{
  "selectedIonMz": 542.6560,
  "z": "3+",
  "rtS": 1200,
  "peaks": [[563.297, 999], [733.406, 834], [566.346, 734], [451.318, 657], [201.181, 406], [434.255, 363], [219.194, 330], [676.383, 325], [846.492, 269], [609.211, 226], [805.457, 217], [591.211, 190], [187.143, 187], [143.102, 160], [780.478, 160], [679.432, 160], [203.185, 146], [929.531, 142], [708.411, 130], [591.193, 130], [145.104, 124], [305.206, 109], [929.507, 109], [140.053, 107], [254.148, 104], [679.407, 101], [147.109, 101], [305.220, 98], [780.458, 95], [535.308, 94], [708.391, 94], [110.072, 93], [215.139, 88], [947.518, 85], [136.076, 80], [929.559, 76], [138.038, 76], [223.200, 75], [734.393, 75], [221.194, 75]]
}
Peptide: (+304.21)-EEIGLTLDK(+304.21) (near certain, 99%)
Calculated monoisotopic mass: 1624.9497 Da
Mass error: -2.2 ppm
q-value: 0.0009
Protein: RuBisCO large subunit-binding protein subunit beta (Ahy_B08g091745, A0A444Y2S5)
Residues: 359-367
Protein's organism: Arachis hypogaea
Precursor neutral mass: 1624.946 Da
Residues whose order the peaks leave open: none
Annotated peaks: {"int LT-CO": 187.143, "int LT": 215.139, "b1+": 434.255, "y1+": 451.318, "a2+": 535.308, "b2+": 563.297, "y2+": 566.346, "b3+": 676.383, "y3+": 679.432, "b4+": 733.406, "y4+": 780.478, "b5+": 846.492, "b6-H2O+": 929.531}

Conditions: The sample was taken from Arachis hypogaea. Sample details: run type: fraction series; material: shell; extract: high-pH reversed-phase peptide fraction; itraq channels: mixed treatment conditions. Protein cleavage by trypsin. Source instrument: TripleTOF 5600.